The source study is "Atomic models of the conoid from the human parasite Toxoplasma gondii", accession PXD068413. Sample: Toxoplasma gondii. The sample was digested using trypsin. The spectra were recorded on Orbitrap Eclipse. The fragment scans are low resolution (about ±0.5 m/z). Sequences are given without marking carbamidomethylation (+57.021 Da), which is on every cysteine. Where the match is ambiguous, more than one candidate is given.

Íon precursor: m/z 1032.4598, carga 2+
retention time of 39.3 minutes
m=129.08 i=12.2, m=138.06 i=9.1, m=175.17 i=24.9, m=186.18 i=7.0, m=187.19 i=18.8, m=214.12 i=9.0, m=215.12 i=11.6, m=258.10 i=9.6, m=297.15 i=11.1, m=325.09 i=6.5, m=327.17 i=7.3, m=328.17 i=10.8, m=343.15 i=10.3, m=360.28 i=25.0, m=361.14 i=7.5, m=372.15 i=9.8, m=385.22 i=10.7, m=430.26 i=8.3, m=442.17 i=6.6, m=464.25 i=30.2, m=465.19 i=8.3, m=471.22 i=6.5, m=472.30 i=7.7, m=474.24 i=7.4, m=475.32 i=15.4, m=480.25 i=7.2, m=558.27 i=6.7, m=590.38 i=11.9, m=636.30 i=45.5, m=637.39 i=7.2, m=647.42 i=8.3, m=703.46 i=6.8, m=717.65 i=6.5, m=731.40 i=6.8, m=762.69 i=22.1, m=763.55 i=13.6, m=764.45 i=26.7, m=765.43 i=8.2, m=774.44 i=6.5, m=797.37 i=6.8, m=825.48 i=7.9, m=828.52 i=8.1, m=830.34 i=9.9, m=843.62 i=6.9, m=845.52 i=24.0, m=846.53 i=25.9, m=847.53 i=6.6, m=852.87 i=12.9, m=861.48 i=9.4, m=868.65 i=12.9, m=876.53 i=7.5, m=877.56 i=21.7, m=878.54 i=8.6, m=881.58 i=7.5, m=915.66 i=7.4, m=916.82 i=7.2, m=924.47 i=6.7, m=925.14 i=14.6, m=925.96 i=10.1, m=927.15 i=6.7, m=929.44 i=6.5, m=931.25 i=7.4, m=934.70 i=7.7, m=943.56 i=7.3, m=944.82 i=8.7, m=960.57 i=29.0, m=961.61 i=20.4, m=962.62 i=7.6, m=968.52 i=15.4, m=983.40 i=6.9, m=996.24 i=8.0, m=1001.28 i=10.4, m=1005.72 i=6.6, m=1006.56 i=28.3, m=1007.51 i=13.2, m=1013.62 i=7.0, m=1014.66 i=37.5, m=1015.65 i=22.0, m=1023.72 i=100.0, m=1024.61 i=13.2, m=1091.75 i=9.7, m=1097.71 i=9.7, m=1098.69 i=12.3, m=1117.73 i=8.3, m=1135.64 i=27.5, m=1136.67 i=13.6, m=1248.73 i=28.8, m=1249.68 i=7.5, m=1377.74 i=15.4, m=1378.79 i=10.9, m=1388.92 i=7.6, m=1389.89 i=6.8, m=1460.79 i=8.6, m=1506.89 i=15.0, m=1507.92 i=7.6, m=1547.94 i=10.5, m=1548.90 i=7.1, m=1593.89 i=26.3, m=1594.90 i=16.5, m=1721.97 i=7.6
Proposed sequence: GGVEQSEEIEELKGDCER
Confidence in the match: 0.99
Chemical formula: C82H134N24O36S | Bond coverage: 13 of 17 | Protein: Transmembrane protein (TGME49_311230, A0A125YPQ0) | Residues: 2008-2025 | Organism: Toxoplasma gondii | Observed mass: 2062.905 Da | Order not fixed by the main ion series: G1-V3, G14-D15, C16-E17
Marked peaks: {"y1": 175.17, "y3": 464.25, "y5": 636.30, "y6": 764.45, "y7": 877.56, "y8": 1006.56, "y9": 1135.64, "y10": 1248.73, "y11": 1377.74, "y12": 1506.89, "y13": 1593.89, "y13++": 797.37, "y14": 1721.97, "y14++": 861.48, "b3": 214.12, "b4": 343.15, "b5": 471.22, "b6": 558.27, "b9": 929.44, "a3": 186.18, "prec-H2O++": 1023.72, "y3 M+1": 465.19, "y5 M+1": 637.39, "y6 M+1": 765.43, "y7 M+1": 878.54, "y8 M+1": 1007.51, "y9 M+1": 1136.67, "y10 M+1": 1249.68, "y11 M+1": 1378.79, "y12 M+1": 1507.92, "y13 M+1": 1594.90}